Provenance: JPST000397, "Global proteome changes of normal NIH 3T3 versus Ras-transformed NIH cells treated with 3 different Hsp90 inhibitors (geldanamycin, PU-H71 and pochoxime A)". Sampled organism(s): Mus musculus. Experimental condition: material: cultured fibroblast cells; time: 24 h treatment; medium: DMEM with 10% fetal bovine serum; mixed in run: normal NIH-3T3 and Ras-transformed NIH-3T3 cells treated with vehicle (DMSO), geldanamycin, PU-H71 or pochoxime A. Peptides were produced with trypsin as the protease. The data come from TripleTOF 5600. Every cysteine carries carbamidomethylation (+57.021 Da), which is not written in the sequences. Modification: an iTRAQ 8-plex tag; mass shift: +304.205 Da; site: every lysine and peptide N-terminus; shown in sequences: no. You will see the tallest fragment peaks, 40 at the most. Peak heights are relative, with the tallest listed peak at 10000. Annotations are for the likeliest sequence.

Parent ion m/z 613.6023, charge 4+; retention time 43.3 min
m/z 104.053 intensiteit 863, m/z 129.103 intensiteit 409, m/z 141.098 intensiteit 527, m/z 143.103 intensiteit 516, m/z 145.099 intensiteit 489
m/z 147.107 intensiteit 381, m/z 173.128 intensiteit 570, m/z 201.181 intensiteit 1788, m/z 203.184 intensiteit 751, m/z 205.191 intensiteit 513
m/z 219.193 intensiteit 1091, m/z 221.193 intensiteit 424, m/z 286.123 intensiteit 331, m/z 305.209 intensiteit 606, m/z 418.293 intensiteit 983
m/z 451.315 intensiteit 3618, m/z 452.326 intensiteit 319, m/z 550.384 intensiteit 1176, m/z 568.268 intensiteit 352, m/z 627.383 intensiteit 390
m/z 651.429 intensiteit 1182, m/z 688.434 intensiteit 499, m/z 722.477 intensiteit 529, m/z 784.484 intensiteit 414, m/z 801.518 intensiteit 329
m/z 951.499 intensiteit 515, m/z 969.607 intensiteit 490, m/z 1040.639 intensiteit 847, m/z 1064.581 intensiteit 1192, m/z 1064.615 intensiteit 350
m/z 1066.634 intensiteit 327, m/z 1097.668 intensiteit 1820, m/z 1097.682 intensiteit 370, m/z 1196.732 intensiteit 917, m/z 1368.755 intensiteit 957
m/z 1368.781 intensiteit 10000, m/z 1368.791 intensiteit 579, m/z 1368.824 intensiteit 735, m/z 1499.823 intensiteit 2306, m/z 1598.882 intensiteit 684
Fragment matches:
ion	m/z
y(1)	451.315
y(2)	550.384
y(3)	651.429
y(4)	722.477
b(1)	418.293
b(3)	688.434
b(4)	801.518
b(6)	969.607
b(7)	1040.639
b(8)	1097.668
b(9)	1196.732
b(10)^2	627.383
b(11)	1368.791
b(12)	1499.823
b(13)	1598.882
b(16)^2	951.499
b(4)-NH3	784.484
Imm-M	104.053
intact tag	305.209
Likeliest peptide: LNRLPAAGVGDMVMATVK
Confidence in the match: very strong, 99%
Modified residues: only the fixed ones; Molecular formula: C93[13C]14H187N29[15N]2O29S2; Calculated mass: 2450.3963 Da; Precursor mass error: -6.6 ppm; Matched intensity: 46%; Bonds covered: 15 of 17; Taxon: Mus musculus; Observed mass: 2450.380 Da